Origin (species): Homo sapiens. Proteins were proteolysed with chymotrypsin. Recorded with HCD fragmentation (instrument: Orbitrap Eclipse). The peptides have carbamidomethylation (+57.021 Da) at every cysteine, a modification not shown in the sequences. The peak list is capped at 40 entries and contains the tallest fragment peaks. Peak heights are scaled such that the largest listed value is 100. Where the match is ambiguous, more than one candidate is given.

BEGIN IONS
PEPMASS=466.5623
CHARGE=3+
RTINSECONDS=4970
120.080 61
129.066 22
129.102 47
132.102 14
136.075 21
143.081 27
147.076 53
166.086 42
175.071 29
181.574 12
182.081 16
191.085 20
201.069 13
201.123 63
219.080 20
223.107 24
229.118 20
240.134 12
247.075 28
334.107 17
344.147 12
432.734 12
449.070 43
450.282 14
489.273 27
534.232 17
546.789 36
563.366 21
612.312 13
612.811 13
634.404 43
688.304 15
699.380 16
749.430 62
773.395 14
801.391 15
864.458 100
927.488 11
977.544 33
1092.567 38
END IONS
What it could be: {"SSMDLDDALRKF": "99%"}
Modifications: none
Calculated monoisotopic mass: 1396.6657 Da
Precursor mass error: -0.4 ppm
Explained intensity: 71%
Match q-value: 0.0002
Protein match: IQ motif and SEC7 domain-containing protein 2 (IQSEC2, Q5JU85)
Taxon: Homo sapiens
Ions assigned:
120.080 imm(F)
147.076 a2
166.086 y1
175.071 b2
191.085 internal SM-CO
201.069 internal SM-H2O
201.123 internal DL-CO
219.080 internal SM
229.118 internal DL
247.075 internal MD
334.107 internal SMD
344.147 internal DLD
432.734 y7^2
450.282 y3
489.273 y8^2
546.789 y9^2
563.366 y4
612.312 y10^2
612.811 y10^2 13C
634.404 y5
749.430 y6
864.458 y7
977.544 y8
1092.567 y9